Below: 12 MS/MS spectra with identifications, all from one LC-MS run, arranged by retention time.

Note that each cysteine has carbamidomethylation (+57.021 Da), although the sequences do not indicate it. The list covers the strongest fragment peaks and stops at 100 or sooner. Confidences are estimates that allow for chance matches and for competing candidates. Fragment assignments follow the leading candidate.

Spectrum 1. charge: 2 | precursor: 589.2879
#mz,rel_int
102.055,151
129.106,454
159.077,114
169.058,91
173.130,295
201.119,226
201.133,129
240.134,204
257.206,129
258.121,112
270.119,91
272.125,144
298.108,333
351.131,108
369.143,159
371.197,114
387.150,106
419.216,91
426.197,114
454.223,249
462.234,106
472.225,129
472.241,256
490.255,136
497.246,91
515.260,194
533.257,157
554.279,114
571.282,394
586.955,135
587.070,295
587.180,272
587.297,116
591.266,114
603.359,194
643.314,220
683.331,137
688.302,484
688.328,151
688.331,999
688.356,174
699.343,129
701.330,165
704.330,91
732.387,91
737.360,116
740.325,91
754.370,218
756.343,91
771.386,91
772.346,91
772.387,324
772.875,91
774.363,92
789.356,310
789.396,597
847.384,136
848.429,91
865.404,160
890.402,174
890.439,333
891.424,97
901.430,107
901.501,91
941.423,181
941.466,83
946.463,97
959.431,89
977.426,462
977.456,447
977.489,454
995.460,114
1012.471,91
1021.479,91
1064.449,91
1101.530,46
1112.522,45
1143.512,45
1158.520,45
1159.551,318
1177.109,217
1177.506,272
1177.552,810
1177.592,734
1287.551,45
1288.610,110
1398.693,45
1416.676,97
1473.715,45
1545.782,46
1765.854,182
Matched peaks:
977.456	y9
890.439	y8
173.130	a2
472.241	b5-H2O
102.055	immonium E
688.328	y6
490.255	b5
587.297	b6
371.197	b4-H2O
591.266	y5
462.234	y4
772.346	y7-NH3
959.431	y9-H2O
Possible peptides:
1) SLSTTPESAER [probable, 90%]
Chemical formula: C47H80N14O21 | Source protein: FERM domain-containing protein 3 (D915_008876, A0A4E0RXG2) | Taxon: Fasciola hepatica | Stretches of unproven order: S1-L2, S8-R11

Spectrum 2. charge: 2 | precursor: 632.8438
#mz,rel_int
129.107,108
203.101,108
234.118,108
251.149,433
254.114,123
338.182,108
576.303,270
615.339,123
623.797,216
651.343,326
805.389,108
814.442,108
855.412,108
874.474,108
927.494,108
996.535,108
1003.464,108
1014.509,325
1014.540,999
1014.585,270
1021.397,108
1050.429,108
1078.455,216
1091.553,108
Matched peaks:
1014.540	y8
251.149	b2
576.303	y9++
338.182	b3
927.494	y7
996.535	y8-H2O
Possible peptides:
1) LHSLYFSNKR [probable, 90%]
Chemical formula: C58H89N17O15 | Source protein: ATP-binding cassette sub-family D member 4 (D915_008838, A0A4E0R2E0) | Taxon: Fasciola hepatica | Stretches of unproven order: L4-R10

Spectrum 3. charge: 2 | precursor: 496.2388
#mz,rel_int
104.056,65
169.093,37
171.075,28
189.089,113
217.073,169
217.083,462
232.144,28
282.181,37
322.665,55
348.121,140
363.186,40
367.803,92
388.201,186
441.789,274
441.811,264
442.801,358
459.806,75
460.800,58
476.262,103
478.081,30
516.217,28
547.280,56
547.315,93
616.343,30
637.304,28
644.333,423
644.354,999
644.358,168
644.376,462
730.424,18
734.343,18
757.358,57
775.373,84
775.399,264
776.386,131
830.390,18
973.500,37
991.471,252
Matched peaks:
644.354	y6
217.083	b2
775.399	y7
991.471	precursor
388.201	y7++
348.121	b3
189.089	a2
476.262	y4
363.186	y3
282.181	PAL internal
232.144	y2
516.217	b5
Possible peptides:
1) SEMPALMGR [secure, 99%]
Chemical formula: C40H70N12O13S2 | Source protein: Receptor Mediated Endocytosis (D915_007309, A0A4E0R247) | Taxon: Fasciola hepatica | Stretches of unproven order: S1-E2, P4-A5, G8-R9

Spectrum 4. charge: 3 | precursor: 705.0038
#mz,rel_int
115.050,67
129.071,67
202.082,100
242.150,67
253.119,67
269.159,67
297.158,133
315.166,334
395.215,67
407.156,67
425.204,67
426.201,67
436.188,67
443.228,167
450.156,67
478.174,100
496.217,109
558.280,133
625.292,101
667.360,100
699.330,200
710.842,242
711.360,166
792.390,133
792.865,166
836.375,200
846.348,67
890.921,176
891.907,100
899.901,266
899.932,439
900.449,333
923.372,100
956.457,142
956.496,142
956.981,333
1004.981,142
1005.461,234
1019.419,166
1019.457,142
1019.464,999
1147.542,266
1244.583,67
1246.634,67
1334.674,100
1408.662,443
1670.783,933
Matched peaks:
1670.783	y14
899.932	y15++
315.166	b3
1147.542	y9
710.842	y12++
699.330	precursor-NH3+++
890.921	y15-H2O++
443.228	b4
1019.457	y8
956.457	y16++
297.158	b3-H2O
792.390	y13++
202.082	b2
242.150	LQ internal
426.201	b4-NH3
1246.634	y10
Possible peptides:
1) NSLQSYSSVKPSNYYYGR [probable, 90%]
Chemical formula: C94H137N25O31 | Source protein: Uncharacterized protein (D915_004302, A0A4E0RF41) | Taxon: Fasciola hepatica | Stretches of unproven order: N1-S2, P11-R18

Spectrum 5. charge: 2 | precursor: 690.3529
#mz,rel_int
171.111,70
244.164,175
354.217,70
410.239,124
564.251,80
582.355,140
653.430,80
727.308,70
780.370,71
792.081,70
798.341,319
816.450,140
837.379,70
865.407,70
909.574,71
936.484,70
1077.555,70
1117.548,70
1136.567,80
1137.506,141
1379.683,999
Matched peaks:
1379.683	precursor
798.341	b7
244.164	y2
582.355	y5
816.450	y7
410.239	APLQ internal
564.251	b5
727.308	b6
936.484	y8-NH3
Possible peptides:
1) [Gln->pyro-Glu]-QSIDHYAPLQPK [probable, 90%]
Chemical formula: C63H94N16O19 | Source protein: Protein phosphatase 1 regulatory subunit 16A (D915_004927, A0A4E0RAZ6) | Taxon: Fasciola hepatica | Stretches of unproven order: Q1-H5, P8-Q10, P11-K12

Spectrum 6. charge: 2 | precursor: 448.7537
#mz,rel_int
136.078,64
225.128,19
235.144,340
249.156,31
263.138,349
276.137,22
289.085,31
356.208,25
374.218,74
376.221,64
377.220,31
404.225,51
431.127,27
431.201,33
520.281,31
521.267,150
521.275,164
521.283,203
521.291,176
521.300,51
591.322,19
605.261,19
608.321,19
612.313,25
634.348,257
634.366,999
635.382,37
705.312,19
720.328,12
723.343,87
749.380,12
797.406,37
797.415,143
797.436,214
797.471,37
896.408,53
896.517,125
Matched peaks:
634.366	y5
263.138	b2
235.144	a2
797.436	y6
521.283	y4
374.218	y3
136.078	immonium Y
376.221	b3
Possible peptides:
1) VYLFQAR [secure, 98%]
Chemical formula: C43H65N11O10 | Source protein: Myoferlin (D915_000973, A0A4E0RXP6) | Taxon: Fasciola hepatica | Stretches of unproven order: Q5-R7

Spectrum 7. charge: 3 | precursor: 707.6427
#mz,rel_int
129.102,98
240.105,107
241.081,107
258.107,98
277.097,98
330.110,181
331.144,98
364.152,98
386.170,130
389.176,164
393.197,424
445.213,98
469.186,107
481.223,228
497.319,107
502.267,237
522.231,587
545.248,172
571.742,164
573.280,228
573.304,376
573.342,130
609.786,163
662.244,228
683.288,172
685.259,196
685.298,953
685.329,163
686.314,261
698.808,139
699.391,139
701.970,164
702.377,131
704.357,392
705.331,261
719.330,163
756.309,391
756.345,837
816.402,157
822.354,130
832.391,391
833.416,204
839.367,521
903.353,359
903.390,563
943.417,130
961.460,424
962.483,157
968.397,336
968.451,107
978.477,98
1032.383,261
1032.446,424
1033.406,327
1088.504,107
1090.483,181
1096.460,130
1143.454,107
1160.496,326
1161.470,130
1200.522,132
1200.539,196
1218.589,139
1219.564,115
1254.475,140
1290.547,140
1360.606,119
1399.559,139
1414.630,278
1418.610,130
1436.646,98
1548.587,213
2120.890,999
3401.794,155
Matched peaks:
2120.890	precursor
685.298	y5
756.345	y6
522.231	y4
839.367	y7-CH4SO
393.197	y3
961.460	b8
704.357	b6
832.391	b7
573.304	b5
903.353	y7
502.267	b4
481.223	b8++
1548.587	y12
1200.539	b10-H2O
683.288	b11++
545.248	b9++
571.742	y9-H2O++
701.970	precursor-NH3+++
609.786	b10++
1399.559	y11-H2O
1418.610	b12-H2O
1143.454	y9-NH3
445.213	MELA internal
1436.646	b12
331.144	AMQ internal
Possible peptides:
1) KMELAMQEQEM[Oxidation]AYEMSR [secure, 99%]
Chemical formula: C86H141N23O31S4 | Source protein: Merlin/moesin/ezrin/radixin (D915_005937, A0A4E0RBC1) | Taxon: Fasciola hepatica | Stretches of unproven order: K1-L4, M15-R17

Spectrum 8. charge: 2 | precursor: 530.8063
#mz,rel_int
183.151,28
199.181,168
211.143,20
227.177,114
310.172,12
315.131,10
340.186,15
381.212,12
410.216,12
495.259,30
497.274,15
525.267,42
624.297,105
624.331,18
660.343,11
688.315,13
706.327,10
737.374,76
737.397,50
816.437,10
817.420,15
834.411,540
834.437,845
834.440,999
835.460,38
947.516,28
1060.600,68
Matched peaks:
834.437	y7
199.181	a2
227.177	b2
624.297	y5
737.374	y6
1060.600	precursor
525.267	PLENA internal
495.259	y4
947.516	y8
211.143	LP internal
817.420	y7-NH3
340.186	PLE internal
310.172	y2
381.212	y3
315.131	ENA internal
816.437	y7-H2O
Possible peptides:
1) LLPLENAYK [secure, 99%]
Chemical formula: C50H81N11O14 | Source protein: Receptor Mediated Endocytosis (D915_007309, A0A4E0R247) | Taxon: Fasciola hepatica | Stretches of unproven order: Y8-K9

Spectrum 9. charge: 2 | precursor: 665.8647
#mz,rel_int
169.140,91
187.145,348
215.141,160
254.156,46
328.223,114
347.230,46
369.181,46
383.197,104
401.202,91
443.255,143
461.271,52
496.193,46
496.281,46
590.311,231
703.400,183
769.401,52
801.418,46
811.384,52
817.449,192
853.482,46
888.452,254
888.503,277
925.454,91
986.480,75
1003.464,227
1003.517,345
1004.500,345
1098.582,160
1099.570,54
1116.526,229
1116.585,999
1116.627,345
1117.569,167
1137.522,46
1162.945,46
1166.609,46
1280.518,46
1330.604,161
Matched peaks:
1116.585	y10
187.145	a2
1003.517	y9
590.311	y5
817.449	y7
703.400	y6
1098.582	y10-H2O
215.141	b2
443.255	b4
328.223	b3
986.480	y9-NH3
1099.570	y10-NH3
461.271	y4
347.230	y3
496.281	b5-H2O
1166.609	b11-H2O
Possible peptides:
1) TLLDANLENSIK [secure, 99%]
Chemical formula: C57H99N15O21 | Source protein: Endophilin-B1 (D915_008330, A0A4E0QZU2) | Taxon: Fasciola hepatica | Stretches of unproven order: T1-L2, S10-K12

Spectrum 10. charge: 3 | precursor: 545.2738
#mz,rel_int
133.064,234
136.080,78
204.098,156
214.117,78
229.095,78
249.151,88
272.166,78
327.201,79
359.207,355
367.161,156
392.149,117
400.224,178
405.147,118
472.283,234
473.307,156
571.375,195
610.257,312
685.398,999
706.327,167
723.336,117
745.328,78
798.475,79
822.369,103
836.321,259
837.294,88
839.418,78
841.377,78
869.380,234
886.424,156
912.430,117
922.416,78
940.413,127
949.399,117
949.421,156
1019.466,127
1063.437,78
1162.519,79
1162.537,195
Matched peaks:
685.398	y6
359.207	y3
836.321	b7
472.283	y4
949.421	b8
405.147	b3
327.201	INV internal
798.475	y7
1162.519	b10
1063.437	b9
Possible peptides:
1) M[Oxidation]EQLSCAINVLSPR [probable, 90%]
Chemical formula: C67H116N20O23S2 | Source protein: Uncharacterized protein (D915_006240, A0A4E0RQN5) | Taxon: Fasciola hepatica | Stretches of unproven order: M1-Q3, L4-A7, S12-R14

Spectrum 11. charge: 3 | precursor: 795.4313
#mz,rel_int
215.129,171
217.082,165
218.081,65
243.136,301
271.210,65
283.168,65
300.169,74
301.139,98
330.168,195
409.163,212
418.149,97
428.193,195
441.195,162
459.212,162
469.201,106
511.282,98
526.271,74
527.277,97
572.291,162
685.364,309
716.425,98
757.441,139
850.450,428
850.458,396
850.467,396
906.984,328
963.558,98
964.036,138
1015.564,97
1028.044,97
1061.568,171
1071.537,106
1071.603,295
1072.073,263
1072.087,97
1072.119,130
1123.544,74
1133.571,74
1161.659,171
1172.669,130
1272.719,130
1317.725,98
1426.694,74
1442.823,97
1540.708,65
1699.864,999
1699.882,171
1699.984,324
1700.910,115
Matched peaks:
850.458	y16++
906.984	y17++
685.364	b6
243.136	b2
330.168	b3
1699.882	y16
441.195	b4-H2O
459.212	b4
572.291	b5
1272.719	y12
963.558	y18++
1015.564	y9
1028.044	y19++
1442.823	y14
Possible peptides:
1) IESELIPCAVTGVEDKLQVGVK [probable, 90%]
Chemical formula: C104H178N26O35S | Source protein: Phospholipid-transporting ATPase (D915_003015, A0A4E0S190) | Taxon: Fasciola hepatica | Stretches of unproven order: I1-E2, P7-C8, A9-V10, T11-V13, E14-K22

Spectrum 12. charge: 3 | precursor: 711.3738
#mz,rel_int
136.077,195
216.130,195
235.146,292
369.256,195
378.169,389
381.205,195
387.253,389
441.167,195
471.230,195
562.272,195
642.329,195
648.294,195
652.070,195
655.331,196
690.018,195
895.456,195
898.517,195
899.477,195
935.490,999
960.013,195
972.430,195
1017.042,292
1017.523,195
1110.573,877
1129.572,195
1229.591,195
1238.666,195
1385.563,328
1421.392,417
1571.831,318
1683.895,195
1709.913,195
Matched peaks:
935.490	y16++
1110.573	y9
378.169	b3
235.146	a2
1017.042	y17++
136.077	immonium Y
898.517	y7
1238.666	y10
1683.895	y14
Possible peptides:
1) VYDALFNAKPDYIQLFSK [probable, 90%]
Chemical formula: C102H150N22O28 | Stretches of unproven order: L5-A8, P10-D11, Y12-K18

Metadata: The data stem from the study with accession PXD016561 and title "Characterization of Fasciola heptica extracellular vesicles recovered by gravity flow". Sample species: Fasciola hepatica. Extracellular vesicles from 5 h adult worm excretory-secretory culture, concentrated by gravity flow dialysis (1000 kDa) and 0.2 µm filtered; in-solution trypsin digestion, C18 stage tip, nanoLC-ESI-MS/MS on Orbitrap Fusion, Mascot/Scaffold search. Conditions of this sample: material: extracellular vesicles from excretory-secretory products; time: adult stage, 5 h culture; extract: gravity flow dialysis isolation. The digest was prepared with trypsin.